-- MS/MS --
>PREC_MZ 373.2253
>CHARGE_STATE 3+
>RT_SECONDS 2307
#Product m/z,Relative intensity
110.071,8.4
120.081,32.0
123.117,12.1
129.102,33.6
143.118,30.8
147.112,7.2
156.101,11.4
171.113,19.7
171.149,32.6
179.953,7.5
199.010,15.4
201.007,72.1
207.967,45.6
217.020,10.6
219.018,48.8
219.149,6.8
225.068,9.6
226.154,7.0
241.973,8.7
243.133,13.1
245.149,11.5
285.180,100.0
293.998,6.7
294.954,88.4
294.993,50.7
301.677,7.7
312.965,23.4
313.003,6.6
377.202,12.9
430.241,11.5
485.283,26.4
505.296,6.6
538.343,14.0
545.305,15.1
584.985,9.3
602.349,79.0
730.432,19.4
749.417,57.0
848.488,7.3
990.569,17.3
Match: VVAVFPKTEK
Estimated confidence: 0.98
Modifications: none
Calculated mass: 1116.6543 Da
Share of listed intensity explained: 27%
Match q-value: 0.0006
Protein: Ribonuclease P protein subunit p30 (RPP30, P78346)
Position in protein: 102-111
Protein's organism: Homo sapiens
Order taken from the database: V1-A3, T8-E9
Matched peaks: imm. F at 120.081, y(1)-H2O at 129.102, y(1) at 147.112, a(2) at 171.149, y(5)++ at 301.677, y(3) at 377.202, y(4) at 505.296, y(5) at 602.349, y(6) at 749.417, y(7) at 848.488

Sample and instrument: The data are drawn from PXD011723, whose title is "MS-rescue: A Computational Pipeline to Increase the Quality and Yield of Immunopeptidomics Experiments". Sampled organism(s): Homo sapiens. There was no protease digestion in this experiment. Which instrument? Orbitrap Fusion Lumos.